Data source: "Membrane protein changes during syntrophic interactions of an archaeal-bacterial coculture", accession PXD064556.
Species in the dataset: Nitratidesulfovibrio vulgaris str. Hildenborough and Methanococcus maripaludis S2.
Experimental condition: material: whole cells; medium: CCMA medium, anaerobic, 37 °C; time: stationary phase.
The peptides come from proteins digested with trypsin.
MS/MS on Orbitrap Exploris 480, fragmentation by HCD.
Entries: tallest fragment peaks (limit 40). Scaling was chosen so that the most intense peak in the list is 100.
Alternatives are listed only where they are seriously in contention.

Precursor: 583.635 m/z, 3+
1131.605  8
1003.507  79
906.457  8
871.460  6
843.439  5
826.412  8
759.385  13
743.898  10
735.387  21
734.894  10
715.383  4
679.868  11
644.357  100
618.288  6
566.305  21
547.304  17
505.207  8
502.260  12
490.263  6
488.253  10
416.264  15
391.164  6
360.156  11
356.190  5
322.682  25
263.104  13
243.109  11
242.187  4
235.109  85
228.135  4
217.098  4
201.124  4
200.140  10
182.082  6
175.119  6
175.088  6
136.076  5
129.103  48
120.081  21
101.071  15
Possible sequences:
1. DFQNIKPFDPMQIR: 99%
Modifications: none; Calculated mass: 1747.8716 Da; Intensity explained: 86%; Bond coverage: 11 of 13; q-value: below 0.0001; Neutral mass: 1747.883 Da; Order taken from the database: D1-F2, Q12-I13
Ion assignments:
1131.605  8 = y9
1003.507  79 = y8
906.457  8 = y7
871.460  6 = unassigned
843.439  5 = b7
826.412  8 = b7-NH3
759.385  13 = y6
743.898  10 = y12++
735.387  21 = y12-NH3++
734.894  10 = y12-H2O++
715.383  4 = unassigned
679.868  11 = y11++
644.357  100 = y5
618.288  6 = b5
566.305  21 = y9++
547.304  17 = y4
505.207  8 = b4
502.260  12 = y8++
490.263  6 = unassigned
488.253  10 = int KPFD
416.264  15 = y3
391.164  6 = b3
360.156  11 = int PFD
356.190  5 = unassigned
322.682  25 = y5++
263.104  13 = b2
243.109  11 = int QN
242.187  4 = int IK
235.109  85 = a2
228.135  4 = int NI
217.098  4 = unassigned
201.124  4 = unassigned
200.140  10 = int NI-CO
182.082  6 = unassigned
175.119  6 = y1
175.088  6 = unassigned
136.076  5 = unassigned
129.103  48 = unassigned
120.081  21 = Imm-F
101.071  15 = Imm-Q